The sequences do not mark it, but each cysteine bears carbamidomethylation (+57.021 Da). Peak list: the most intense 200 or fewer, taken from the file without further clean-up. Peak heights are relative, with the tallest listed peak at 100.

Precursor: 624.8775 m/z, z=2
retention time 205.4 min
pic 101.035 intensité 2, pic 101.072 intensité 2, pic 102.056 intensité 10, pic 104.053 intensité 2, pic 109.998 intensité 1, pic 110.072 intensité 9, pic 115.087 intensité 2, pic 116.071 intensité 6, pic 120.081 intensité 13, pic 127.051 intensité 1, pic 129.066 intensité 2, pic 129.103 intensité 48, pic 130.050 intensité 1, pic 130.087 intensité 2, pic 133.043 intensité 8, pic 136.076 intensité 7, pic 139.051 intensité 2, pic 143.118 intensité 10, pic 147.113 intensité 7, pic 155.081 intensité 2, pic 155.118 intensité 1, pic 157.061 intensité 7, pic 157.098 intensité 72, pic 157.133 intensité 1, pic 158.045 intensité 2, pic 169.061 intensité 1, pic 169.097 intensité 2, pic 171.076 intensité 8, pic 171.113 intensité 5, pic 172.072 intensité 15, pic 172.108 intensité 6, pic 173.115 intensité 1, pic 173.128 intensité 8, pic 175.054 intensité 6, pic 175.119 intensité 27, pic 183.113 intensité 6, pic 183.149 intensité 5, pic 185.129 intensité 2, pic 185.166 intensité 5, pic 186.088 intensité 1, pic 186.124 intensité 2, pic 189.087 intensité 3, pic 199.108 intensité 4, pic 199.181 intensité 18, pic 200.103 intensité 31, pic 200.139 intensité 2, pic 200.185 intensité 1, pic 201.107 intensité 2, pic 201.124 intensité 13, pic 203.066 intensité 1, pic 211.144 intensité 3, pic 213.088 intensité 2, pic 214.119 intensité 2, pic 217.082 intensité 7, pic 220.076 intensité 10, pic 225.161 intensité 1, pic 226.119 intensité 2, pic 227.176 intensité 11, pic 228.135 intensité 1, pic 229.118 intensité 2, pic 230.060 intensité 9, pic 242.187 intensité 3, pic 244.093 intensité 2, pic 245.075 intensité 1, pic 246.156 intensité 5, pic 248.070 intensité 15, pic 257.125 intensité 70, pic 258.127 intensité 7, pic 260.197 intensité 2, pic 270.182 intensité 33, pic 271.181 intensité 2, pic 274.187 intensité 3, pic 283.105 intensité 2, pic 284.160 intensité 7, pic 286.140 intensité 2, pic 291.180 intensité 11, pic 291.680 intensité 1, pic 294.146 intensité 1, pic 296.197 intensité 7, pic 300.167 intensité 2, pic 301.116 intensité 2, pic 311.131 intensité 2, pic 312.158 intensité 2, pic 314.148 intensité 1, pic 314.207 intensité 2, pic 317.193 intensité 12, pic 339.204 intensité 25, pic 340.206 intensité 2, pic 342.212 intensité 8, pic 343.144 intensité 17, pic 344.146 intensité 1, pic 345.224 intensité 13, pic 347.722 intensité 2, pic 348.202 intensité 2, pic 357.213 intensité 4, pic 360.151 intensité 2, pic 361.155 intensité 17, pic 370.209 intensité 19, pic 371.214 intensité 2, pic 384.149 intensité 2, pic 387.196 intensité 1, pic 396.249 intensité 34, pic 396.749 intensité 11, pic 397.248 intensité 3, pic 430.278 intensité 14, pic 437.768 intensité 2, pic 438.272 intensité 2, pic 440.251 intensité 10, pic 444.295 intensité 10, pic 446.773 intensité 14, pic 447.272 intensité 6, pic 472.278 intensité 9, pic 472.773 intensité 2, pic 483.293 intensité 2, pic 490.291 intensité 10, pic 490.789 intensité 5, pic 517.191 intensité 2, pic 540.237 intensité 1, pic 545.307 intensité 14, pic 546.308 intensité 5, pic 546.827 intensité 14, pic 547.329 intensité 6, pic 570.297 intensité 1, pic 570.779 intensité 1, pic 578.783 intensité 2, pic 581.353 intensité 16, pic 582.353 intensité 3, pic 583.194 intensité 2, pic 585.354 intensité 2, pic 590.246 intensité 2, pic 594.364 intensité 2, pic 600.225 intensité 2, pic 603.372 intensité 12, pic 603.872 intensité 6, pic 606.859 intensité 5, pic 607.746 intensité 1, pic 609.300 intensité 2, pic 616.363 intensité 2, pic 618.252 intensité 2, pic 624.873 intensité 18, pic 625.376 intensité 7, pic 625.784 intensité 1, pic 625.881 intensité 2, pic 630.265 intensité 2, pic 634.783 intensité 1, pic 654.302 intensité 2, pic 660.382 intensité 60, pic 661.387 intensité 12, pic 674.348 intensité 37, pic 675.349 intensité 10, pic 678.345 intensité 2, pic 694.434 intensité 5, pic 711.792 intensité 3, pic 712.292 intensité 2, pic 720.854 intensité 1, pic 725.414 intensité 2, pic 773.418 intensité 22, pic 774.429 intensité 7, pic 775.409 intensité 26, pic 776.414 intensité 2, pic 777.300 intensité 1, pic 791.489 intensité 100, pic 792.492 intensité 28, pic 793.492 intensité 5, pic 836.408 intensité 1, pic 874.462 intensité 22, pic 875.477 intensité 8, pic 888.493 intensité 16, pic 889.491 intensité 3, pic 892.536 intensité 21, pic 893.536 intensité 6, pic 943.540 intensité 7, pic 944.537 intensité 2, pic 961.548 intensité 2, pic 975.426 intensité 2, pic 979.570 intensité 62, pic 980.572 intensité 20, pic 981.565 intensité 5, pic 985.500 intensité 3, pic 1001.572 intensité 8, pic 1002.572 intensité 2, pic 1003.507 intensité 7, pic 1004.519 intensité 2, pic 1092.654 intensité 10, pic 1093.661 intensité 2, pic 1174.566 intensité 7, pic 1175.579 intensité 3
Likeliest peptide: (+43.01)-LLSTPLHVAVR
Probability: 99%
Close rivals: none
PTMs: carbamylation on the N-terminus; Chemical formula: C56H97N17O15; Calculated mass: 1247.7350 Da; Intensity explained: 48%; Source protein: Ankyrin repeat domain-containing protein 2 (ANKRD2, Q9GZV1); Protein positions: 246-256; Taxon: Homo sapiens
Interpreted peaks:
  175.119 y1
  274.187 y2
  345.224 y3
  444.295 y4
  581.353 y5
  291.180 y5++
  694.434 y6
  347.722 y6++
  791.489 y7
  396.249 y7++
  892.536 y8
  446.773 y8++
  979.570 y9
  490.291 y9++
  1092.654 y10
  546.827 y10++
  157.098 b1
  270.182 b2
  357.213 b3
  437.768 y8-H2O++
  339.204 b3-H2O
  440.251 b4-H2O
  129.103 a1
  242.187 a2
  616.363 prec-NH3++
  624.873 prec++
  143.118 internal VA-CO
  171.076 internal ST-H2O
  171.113 internal VA
  173.128 internal LS-CO
  183.113 internal LS-H2O
  183.149 internal PL-CO
  189.087 internal ST
  199.108 internal TP
  201.124 internal LS
  211.144 internal PL
  286.140 internal STP
  348.202 internal PLH
  447.272 internal PLHV
  110.072 imm H
  291.680 y5++ M+1
  340.206 b3-H2O M+1
  396.749 y7++ M+1
  397.248 y7++ M+2
  438.272 y8-H2O++ M+1
  490.789 y9++ M+1
  547.329 y10++ M+1
  582.353 y5 M+1
  625.376 prec++ M+1
  625.881 prec++ M+2
  792.492 y7 M+1
  793.492 y7 M+2
  893.536 y8 M+1
  980.572 y9 M+1
  1093.661 y10 M+1
Probable second peptide in the scan: CSLLDPFAAVR, charge 2, m/z 624.83; its peaks: b2 248.070, b3 361.155, y6 660.382, y7 775.409, y8 888.493

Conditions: The sample comes from Homo sapiens. Experimental condition: material: cell line; strain: IGROV1CP. The protease used was trypsin. Spectra were acquired by HCD fragmentation.